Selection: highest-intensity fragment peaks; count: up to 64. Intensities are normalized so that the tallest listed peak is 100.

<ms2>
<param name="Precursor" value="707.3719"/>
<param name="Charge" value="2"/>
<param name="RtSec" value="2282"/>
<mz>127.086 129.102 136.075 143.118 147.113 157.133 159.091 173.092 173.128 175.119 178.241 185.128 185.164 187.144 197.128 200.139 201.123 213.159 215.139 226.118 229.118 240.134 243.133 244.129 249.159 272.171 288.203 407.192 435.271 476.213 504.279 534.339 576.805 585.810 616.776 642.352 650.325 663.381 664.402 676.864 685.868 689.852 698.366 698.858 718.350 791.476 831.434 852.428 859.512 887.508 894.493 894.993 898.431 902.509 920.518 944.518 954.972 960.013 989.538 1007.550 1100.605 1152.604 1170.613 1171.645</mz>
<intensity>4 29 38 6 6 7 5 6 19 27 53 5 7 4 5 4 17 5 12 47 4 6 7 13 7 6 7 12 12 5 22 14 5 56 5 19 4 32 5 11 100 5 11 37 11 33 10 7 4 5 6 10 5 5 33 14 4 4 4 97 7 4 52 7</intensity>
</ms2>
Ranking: {"[Carbamyl]-SLYSEKEVFIR": "90%"}
Modifications: carbamylation on the N-terminus; Chemical formula: C64H100N16O20; Theoretical neutral mass: 1412.7300 Da; Intensity explained: 59%; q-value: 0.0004; Source protein: Heat shock protein 75 kDa, mitochondrial (TRAP1, Q12931); Protein positions: 104-114; Precursor neutral mass: 1412.729 Da
Peak assignments: 136.075 [imm. Y], 175.119 [y1+], 201.123 [internal EV-CO], 226.118 [b2-H2O+], 229.118 [internal EV], 244.129 [b2+], 288.203 [y2+], 407.192 [b3+], 435.271 [y3+], 476.213 [b4-H2O+], 504.279 [y8++], 534.339 [y4+], 576.805 [y9-H2O++], 585.810 [y9++], 642.352 [y10++], 663.381 [y5+], 698.366 [prec-H2O++], 698.858 [prec-NH3++], 791.476 [y6+], 902.509 [y7-H2O+], 920.518 [y7+], 989.538 [y8-H2O+], 1007.550 [y8+], 1152.604 [y9-H2O+], 1170.613 [y9+]

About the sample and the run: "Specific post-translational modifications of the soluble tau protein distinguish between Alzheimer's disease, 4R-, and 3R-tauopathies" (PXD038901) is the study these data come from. Sample organism: Homo sapiens. Experimental condition: material: post mortem brain cortex. Digest: trypsin. Instrument = Orbitrap Fusion Lumos; fragmentation = HCD.